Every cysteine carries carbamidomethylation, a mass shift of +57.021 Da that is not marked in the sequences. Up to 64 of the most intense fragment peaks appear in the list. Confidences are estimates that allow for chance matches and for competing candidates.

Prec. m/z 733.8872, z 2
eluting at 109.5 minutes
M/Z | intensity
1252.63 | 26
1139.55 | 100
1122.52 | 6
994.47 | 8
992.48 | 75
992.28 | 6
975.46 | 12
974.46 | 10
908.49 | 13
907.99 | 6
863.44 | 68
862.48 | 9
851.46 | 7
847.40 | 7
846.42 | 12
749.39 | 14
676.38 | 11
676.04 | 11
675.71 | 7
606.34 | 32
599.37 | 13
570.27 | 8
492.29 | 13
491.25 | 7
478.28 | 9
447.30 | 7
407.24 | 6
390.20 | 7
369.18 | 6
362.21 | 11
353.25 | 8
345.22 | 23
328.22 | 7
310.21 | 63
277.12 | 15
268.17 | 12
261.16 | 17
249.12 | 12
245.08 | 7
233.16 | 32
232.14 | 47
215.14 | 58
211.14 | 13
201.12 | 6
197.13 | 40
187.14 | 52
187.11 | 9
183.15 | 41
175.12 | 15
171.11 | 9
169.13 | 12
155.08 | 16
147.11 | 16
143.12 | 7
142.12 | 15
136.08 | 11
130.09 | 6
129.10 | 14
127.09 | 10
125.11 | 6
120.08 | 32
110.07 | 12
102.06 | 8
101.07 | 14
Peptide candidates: {"LTIFEQENFLGR": "very high"}
Precursor mass error: +2.3 ppm | Matched intensity: 69% | Bonds covered: 9 of 11 | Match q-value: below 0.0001 | Protein's organism: Mus musculus | Precursor neutral mass: 1465.760 Da
Annotated peaks:
1139.55	y9
992.48	y8
863.44	y7
310.21	b3-H2O
215.14	b2
187.14	a2
232.14	y2
197.13	b2-H2O
606.34	y5
120.08	imm(F)
233.16	internal IF-CO
1252.63	y10
345.22	y3
261.16	internal IF
175.12	y1
277.12	internal FE
101.07	imm(Q)
492.29	y4
975.46	y8-H2O 13C
249.12	internal FE-CO
362.21	internal TIF
974.46	y8-H2O
171.11	internal LG
570.27	y9++
102.06	imm(E)
143.12	internal LG-CO
390.20	internal IFE
328.22	b3
491.25	internal TIFE

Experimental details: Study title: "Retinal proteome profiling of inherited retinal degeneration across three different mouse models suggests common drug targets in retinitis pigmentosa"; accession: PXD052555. Sampled organism(s): Mus musculus. Retinal proteomes of inherited retinal degeneration mouse models were compared with age- and sex-matched wild-type mice to find shared disease pathways and possible drug targets in retinitis pigmentosa. This set holds the rd10 cohort reared in darkness to postnatal day 28, then moved to cyclic light and sampled at postnatal day 38, with 6 rd10 and 6 wild-type retinas analysed by data-dependent acquisition. Recorded for this sample: material: retina; genotype: Pde6b rd10 homozygous; health: retinitis pigmentosa model; time: postnatal day 38; setting: dark rearing to postnatal day 28, then cyclic light rearing for 9 days; sex: female. Protease for the digest: trypsin. Instrument and fragmentation method: Q Exactive, HCD.